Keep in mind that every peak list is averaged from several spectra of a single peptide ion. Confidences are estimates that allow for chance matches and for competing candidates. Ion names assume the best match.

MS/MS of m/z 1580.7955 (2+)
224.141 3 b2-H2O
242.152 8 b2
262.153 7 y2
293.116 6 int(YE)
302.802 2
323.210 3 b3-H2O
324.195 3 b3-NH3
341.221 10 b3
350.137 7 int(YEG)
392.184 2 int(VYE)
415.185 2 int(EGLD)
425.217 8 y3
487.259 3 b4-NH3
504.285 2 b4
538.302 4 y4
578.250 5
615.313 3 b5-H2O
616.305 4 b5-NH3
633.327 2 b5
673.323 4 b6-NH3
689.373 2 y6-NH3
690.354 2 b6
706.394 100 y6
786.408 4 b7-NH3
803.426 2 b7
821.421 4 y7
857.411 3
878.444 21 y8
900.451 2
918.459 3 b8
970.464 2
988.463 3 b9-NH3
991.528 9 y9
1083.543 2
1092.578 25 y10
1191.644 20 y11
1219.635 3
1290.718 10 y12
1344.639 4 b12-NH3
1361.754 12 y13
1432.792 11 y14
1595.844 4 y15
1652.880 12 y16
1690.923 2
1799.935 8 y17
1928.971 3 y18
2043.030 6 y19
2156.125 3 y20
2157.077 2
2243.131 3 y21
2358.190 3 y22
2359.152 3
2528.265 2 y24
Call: QLVYEGLDSLNEFGYAAVVTLGDPALYSR (99%)
Modified residues: none; Chemical formula: C144H218N34O46; Share of listed intensity explained: 93%; Bonds covered: 25 of 28; Protein's organism: Escherichia coli; Stretches of unproven order: Q1-L2, P24-A25, S28-R29

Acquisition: Source organism: Escherichia coli. Fragmentation: HCD.